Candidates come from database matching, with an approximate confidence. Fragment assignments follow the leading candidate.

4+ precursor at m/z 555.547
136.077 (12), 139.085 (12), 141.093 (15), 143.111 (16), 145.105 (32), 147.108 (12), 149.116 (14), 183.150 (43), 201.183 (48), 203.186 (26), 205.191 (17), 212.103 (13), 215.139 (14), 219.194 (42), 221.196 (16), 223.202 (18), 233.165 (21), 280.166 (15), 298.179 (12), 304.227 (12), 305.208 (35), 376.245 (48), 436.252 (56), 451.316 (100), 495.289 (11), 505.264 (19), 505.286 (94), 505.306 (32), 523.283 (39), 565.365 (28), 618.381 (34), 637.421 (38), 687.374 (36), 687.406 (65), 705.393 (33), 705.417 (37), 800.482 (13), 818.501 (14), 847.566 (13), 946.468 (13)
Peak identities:
y1 451.32
y2 565.37
b1 436.25
b2 523.28
b6-H2O 946.47
a2 495.29
Peptide: [iTRAQ8plex]-MSPNETLFLESTNK[iTRAQ8plex] 0.90
Modifications: an iTRAQ 8-plex tag on the N-terminus and an iTRAQ 8-plex tag on K14
Elemental formula: C83[13C]14H159N23[15N]2O31S
Explained intensity: 21%
Observed mass: 2218.159 Da
Order taken from the database: P3-T12

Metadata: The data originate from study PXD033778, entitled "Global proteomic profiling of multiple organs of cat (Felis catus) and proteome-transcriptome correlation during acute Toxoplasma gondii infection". Species of origin: Felis catus. The sample: time: 7 days post-infection. Proteins were cut into peptides with trypsin. Instrument used: TripleTOF 5600.